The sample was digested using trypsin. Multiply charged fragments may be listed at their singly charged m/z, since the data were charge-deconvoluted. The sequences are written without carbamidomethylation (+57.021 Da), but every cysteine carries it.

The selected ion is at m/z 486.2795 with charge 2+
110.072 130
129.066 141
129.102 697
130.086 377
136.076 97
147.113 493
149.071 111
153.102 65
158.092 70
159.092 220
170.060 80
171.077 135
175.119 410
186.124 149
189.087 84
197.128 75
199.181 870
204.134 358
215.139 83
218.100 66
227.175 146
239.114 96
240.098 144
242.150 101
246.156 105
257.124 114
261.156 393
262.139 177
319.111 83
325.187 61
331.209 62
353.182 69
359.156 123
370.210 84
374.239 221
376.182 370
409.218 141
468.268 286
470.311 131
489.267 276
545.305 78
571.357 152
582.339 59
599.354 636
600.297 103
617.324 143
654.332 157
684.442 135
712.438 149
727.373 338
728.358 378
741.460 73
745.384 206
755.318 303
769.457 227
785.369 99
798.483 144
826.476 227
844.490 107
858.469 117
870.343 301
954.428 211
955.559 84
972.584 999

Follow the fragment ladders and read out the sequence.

The precursor m/z of 486.2795 at charge 2+ translates to a neutral mass of 970.544 Da.

y ions: C-terminus first, starting mass water plus a proton (19.018):
y1 147.113: +128.095 = K
y2 262.139: +115.026 = D
y3 376.182: +114.043 = N
y4 489.267: +113.085 = L/I
y5 617.324: +128.057 = Q
y6 745.384: +128.060 = Q
y7 858.469: +113.085 = L/I
Spacing between the final y ion and MH+: 113.08 = L/I

Match: LLQQINDK, calculated mass 970.545 Da. Caveat: nothing in these steps tells L from I.

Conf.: very strong, 99%
Annotation: {"y1-H2O": 129.10, "y1-NH3": 130.09, "y1": 147.11, "a2": 199.18, "b2": 227.18, "y2": 262.14, "y3-NH3": 359.16, "internal LQQ": 370.21, "y3": 376.18, "y4": 489.27, "y5-NH3": 600.30, "y5": 617.32, "y6-H2O": 727.37, "y6-NH3": 728.36, "y6": 745.38, "y7": 858.47}